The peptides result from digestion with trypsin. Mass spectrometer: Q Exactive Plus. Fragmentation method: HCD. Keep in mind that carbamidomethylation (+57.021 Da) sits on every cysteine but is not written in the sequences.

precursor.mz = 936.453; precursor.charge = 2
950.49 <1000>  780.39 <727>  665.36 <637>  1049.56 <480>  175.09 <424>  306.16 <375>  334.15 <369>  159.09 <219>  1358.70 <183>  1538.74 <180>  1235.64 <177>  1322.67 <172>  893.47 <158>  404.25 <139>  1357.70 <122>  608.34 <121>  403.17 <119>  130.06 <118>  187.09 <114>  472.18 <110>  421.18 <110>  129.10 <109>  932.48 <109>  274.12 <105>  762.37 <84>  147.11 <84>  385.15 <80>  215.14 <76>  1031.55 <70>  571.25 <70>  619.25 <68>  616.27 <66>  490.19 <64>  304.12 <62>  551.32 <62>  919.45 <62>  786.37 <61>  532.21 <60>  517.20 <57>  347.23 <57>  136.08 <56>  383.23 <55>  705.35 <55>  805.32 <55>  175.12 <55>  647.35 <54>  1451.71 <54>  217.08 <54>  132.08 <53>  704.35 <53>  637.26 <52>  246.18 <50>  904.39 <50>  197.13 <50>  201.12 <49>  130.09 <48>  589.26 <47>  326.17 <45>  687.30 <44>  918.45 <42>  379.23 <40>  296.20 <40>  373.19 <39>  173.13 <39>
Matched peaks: y1 +K (147.11) | y2 +V (246.18) | y3 +T (347.23) | y4 +G (404.25) | y5 +F (551.32) | y6 +G (608.34) | y7 +G (665.36) | y8 +N[Deamidated] (780.39) | y9 +L (893.47) | y10 +G (950.49) | y11 +V (1049.56) | y12 +W (1235.64) | y13 +S (1322.67) | y14 +E (1451.71) | y15 +S (1538.74) | b2 +FW (334.15) | b3 +S (421.18) | b5 +ES (637.26) | y1-18 (129.10) | y1-17 (130.09) | y7-18 (647.35) | y8-18 (762.37) | y10-18 (932.48) | y11-18 (1031.55) | b3-18 (403.17) | b4-18 (532.21) | b5-18 (619.25) | b6-18 (805.32) | a2 (306.16) | internal TV-28 (173.13) | internal TV (201.12) | internal SE (217.08) | internal WS (274.12) | internal SWV (373.19) | internal WSES (490.19) | imm. W (159.09)
Potential peptides:
1. FWSESWVGLN[Deamidated]GGFGTVK	99%
Modifications: deamidation on N10; Molecular formula: C89H122N20O25; Intensity explained: 73%; Backbone bonds with an ion: 15 of 16; Observed mass: 1870.891 Da; Order not fixed by the main ion series: F1-W2